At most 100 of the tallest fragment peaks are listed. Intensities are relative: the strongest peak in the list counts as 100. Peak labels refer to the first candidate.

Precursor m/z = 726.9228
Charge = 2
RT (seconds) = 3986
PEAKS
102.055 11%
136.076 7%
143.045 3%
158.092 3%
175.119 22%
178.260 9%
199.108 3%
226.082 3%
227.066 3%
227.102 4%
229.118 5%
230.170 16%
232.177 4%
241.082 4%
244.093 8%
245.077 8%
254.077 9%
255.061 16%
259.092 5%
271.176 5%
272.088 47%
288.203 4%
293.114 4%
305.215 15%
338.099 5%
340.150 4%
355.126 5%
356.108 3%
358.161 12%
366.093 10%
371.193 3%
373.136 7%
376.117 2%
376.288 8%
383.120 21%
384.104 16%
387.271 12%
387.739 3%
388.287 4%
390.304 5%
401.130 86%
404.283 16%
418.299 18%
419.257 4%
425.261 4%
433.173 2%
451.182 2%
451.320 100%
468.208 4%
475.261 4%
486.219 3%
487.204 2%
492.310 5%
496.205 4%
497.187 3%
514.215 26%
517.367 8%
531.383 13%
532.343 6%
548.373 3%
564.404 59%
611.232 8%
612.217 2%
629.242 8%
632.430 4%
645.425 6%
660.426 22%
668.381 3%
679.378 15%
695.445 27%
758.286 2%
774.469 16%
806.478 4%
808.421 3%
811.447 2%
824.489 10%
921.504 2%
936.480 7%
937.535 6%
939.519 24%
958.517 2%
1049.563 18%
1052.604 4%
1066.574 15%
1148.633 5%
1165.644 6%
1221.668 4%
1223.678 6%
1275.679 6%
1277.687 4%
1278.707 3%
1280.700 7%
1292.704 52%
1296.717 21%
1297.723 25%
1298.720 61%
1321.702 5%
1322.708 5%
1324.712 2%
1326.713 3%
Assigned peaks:
175.12  y1 +R
288.20  y2 +L
387.27  y3 +V
679.38  y5 +YE
808.42  y6 +E
936.48  y7 +Q
1049.56  y8 +L
404.28  b1 +(+304.21)-V
517.37  b2 +L
645.43  b3 +Q
774.47  b4 +E
937.54  b5 +Y
1066.57  b6 +E
1165.64  b7 +V
158.09  y1-NH3
271.18  y2-NH3
376.29  a1
102.06  imm E
136.08  imm Y
305.22  cleaved tag
Assignment: (+304.21)-VLQEYEVLR (prob. 99%)
Formula: C60[13C]7H110N14[15N]2O19
Calculated monoisotopic mass: 1451.8309 Da
Matched intensity: 18%
Backbone bonds with an ion: 8 of 8
From protein: Striated muscle-specific serine/threonine-protein kinase (Speg, Q62407)
Organism: Mus musculus
Order not fixed by the main ion series: none

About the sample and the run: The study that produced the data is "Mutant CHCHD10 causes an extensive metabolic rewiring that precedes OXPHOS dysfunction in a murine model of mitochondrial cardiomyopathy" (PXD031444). Species of origin: Mus musculus. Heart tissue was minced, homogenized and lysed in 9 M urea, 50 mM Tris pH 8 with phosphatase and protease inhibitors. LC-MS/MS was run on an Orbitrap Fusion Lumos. Sample details: material: heart. Enzymatic digestion was performed using trypsin. MS/MS on Orbitrap Fusion Lumos, fragmentation by HCD.